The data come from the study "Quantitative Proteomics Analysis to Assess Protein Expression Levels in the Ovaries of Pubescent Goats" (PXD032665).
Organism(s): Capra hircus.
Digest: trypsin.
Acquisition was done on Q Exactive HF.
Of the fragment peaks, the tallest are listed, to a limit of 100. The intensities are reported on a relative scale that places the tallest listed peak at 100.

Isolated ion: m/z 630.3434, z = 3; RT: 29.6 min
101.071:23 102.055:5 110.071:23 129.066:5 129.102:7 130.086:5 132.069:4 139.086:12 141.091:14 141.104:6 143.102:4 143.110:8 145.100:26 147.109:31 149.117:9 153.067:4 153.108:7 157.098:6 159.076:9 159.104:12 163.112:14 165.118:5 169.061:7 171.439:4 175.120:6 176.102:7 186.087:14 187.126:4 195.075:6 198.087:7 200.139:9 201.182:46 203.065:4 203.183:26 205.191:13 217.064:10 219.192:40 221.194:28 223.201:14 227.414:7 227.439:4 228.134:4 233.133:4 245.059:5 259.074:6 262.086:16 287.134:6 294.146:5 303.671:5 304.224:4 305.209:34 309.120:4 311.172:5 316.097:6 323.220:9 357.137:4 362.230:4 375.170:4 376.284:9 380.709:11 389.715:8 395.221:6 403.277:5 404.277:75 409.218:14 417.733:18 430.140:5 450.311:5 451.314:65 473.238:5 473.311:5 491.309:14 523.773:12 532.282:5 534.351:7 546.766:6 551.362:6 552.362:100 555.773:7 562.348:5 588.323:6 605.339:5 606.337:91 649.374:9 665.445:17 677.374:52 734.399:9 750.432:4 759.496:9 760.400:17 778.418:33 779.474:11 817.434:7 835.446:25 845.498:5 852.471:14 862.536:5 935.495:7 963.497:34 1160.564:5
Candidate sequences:
1. [iTRAQ8plex]-VSDATGQM[Oxidation]NLTK[iTRAQ8plex] (0.99)
Modified residues: an iTRAQ 8-plex tag on the N-terminus, oxidation on M8 and an iTRAQ 8-plex tag on K12
Chemical formula: C65[13C]14H137N21[15N]2O27S
Observed mass: 1888.008 Da
Order not fixed by the main ion series: M8-N9
Labelled peaks:
* 552.362 = y2
* 606.337 = b3
* 404.277 = b1
* 451.314 = y1
* 677.374 = b4
* 963.497 = b7
* 305.209 = cleaved tag
* 778.418 = b5
* 835.446 = b6
* 101.071 = immonium Q
* 665.445 = y3
* 262.086 = int M[Oxidation]N
* 186.087 = int GQ
* 491.309 = b2
* 649.374 = a4
* 200.139 = int NL-CO
* 159.076 = int TG
* 376.284 = a1
* 817.434 = b6-H2O
* 534.351 = y2-H2O
* 287.134 = int TGQ
* 588.323 = b3-H2O
* 203.065 = int SD
* 228.134 = int NL